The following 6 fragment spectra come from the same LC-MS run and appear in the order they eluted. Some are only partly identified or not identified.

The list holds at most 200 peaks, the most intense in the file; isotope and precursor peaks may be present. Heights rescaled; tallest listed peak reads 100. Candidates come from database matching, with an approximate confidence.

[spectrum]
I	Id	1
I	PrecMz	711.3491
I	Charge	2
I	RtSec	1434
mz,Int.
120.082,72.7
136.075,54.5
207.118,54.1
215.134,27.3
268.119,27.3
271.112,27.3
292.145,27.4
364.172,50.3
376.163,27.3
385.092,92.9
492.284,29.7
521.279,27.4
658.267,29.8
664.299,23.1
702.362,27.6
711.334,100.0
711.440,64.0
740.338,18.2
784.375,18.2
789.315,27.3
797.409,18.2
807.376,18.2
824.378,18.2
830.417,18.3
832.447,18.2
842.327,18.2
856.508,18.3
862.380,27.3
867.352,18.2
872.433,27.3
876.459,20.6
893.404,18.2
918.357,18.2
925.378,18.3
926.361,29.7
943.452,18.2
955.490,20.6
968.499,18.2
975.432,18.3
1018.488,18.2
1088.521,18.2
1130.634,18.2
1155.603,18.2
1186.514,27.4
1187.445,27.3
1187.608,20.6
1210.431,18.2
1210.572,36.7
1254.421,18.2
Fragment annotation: no assignments
Peptide call: unidentified

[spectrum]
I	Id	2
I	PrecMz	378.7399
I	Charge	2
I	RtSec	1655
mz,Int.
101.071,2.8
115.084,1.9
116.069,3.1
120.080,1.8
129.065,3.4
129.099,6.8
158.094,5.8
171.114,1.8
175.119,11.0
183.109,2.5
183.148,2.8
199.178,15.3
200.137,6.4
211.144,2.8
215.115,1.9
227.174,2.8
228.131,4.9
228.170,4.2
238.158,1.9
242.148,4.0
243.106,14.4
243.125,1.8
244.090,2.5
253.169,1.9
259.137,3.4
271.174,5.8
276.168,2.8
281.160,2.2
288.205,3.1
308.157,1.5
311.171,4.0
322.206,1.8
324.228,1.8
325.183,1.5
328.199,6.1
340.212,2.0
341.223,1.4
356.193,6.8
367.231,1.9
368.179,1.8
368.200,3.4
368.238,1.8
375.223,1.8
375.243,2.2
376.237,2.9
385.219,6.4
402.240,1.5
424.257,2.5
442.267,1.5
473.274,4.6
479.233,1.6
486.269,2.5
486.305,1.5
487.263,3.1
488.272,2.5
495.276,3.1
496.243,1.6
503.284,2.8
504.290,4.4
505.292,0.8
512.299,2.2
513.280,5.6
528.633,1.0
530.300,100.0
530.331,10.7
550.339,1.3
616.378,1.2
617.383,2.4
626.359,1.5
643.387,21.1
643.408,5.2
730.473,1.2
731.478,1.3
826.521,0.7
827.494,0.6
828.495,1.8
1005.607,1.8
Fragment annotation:
175.12,y1
288.21,y2
402.24,y3
473.27,y4
530.30,y5
643.39,y6
227.17,b2
158.09,y1-NH3
271.17,y2-NH3
385.22,y3-NH3
513.28,y5-NH3
626.36,y6-NH3
199.18,a2
101.07,internal-GA-CO
129.07,internal-GA
200.14,internal-NI-CO
228.13,internal-NI
242.15,internal-LGA
243.11,internal-GAN
356.19,internal-LGAN
Peptide call: LLGANIR
Confidence in the match: 95%
Other candidates: n/a
Mods: none; Molecular formula: C33H61N11O9; Monoisotopic mass: 755.4654 Da; Intensity explained: 62%; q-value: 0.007

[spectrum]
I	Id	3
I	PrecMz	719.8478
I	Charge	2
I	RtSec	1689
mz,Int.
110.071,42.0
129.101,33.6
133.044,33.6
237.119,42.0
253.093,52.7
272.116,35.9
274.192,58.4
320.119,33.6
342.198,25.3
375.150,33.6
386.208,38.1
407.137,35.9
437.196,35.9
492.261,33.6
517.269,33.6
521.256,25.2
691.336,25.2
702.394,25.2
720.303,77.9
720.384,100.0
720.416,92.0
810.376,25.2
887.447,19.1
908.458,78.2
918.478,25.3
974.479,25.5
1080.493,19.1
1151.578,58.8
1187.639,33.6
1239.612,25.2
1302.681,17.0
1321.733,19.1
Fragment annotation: no assignments
Peptide call: unknown

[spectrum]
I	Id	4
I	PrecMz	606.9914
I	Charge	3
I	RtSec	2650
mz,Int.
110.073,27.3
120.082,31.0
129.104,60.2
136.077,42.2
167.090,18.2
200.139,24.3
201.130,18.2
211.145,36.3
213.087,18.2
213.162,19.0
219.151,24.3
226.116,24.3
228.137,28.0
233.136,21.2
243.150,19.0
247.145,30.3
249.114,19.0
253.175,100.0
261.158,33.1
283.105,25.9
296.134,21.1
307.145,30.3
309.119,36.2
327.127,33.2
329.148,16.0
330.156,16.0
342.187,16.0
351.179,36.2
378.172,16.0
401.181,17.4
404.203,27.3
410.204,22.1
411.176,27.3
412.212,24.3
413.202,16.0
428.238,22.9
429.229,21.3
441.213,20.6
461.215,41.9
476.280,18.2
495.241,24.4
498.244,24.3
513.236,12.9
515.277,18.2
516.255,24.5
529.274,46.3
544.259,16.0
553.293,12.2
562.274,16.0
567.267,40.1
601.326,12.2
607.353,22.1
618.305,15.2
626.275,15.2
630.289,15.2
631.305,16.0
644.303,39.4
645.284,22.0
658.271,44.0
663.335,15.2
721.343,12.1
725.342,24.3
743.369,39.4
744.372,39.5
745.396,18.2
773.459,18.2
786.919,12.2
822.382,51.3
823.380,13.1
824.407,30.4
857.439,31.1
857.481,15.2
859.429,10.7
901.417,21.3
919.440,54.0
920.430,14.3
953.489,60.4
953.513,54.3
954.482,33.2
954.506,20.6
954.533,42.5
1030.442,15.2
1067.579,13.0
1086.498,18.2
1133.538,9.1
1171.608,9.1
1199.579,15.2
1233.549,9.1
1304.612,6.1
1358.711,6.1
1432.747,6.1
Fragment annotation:
261.16,y2
786.92,y14(2+)
247.15,b2
410.20,b3
618.31,b5
1133.54,b9
631.31,b11(2+)
129.10,y1-H2O
219.15,a2
601.33,precursor-NH3(3+)
110.07,immonium H
120.08,immonium F
136.08,immonium Y
Peptide call: VFYAHFRPDAGAIINK
Confidence in the match: 30%
Other candidates: n/a

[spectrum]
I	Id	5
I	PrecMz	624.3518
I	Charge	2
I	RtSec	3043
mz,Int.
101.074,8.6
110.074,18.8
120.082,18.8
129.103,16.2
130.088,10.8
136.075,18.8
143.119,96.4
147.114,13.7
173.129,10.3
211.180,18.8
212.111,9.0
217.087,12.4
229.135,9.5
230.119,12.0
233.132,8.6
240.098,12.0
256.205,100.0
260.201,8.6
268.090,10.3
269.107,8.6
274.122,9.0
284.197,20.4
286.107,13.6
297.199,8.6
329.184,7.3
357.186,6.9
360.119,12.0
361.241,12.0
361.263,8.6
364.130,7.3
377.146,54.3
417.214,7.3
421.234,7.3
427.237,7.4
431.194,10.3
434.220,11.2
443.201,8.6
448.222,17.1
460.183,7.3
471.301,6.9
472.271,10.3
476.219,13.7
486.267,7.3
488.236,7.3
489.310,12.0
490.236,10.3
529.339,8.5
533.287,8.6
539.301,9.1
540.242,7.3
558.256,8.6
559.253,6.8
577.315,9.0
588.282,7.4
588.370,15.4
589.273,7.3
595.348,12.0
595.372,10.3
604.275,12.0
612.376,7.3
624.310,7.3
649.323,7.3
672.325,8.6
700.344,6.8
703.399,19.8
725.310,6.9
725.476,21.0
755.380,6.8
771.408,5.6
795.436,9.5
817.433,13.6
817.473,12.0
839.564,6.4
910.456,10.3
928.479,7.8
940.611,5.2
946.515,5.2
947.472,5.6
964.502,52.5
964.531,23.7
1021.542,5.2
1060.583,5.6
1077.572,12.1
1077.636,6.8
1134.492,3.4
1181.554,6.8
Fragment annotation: no assignments
Peptide call: unidentified

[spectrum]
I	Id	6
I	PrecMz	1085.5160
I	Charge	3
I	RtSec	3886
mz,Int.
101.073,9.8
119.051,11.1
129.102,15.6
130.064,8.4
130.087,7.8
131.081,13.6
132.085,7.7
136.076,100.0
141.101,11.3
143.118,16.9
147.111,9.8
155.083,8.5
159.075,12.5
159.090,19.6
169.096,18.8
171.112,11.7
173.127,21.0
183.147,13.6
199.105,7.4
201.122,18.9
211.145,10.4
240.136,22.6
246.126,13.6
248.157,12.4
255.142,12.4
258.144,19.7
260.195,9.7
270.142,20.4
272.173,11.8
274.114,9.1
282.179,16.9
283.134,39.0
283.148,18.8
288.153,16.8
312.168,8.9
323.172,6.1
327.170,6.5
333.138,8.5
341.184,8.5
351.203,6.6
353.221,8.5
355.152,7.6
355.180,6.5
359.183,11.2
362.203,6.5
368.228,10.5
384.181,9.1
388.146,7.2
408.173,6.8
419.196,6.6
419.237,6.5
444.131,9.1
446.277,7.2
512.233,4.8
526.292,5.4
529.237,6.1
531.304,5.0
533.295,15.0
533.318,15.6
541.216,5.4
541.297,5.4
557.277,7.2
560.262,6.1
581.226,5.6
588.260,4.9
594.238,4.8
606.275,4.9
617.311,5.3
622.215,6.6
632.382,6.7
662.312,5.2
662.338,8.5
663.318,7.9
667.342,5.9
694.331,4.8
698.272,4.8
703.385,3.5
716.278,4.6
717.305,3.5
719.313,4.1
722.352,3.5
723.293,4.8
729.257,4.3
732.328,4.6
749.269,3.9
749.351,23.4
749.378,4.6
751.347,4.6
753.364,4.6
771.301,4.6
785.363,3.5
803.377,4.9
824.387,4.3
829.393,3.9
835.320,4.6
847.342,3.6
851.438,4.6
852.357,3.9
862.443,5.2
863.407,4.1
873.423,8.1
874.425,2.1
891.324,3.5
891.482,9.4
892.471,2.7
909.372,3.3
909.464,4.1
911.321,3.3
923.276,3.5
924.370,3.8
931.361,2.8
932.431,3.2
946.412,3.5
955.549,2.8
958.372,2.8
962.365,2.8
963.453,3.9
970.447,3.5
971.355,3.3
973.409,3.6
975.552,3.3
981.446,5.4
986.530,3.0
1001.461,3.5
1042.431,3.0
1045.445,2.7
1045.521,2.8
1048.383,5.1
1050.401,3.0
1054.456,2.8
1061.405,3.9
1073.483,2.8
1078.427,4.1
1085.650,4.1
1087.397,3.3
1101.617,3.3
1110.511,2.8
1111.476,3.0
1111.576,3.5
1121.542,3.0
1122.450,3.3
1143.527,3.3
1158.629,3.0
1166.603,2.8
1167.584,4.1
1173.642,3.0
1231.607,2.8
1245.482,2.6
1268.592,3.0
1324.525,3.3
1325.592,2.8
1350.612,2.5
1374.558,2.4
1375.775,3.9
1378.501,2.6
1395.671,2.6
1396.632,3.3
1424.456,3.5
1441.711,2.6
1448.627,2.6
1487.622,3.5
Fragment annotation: no assignments
Peptide call: unidentified

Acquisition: The sample material stems from Mus musculus. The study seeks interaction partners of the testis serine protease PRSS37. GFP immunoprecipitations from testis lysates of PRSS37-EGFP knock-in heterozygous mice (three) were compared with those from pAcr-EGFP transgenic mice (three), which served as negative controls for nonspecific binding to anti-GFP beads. Recorded for this sample: material: testis; genotype: PRSS37-EGFP knock-in heterozygous; extract: anti-GFP immunoprecipitation. Enzymatic digestion was performed using trypsin. The data come from TripleTOF 5600.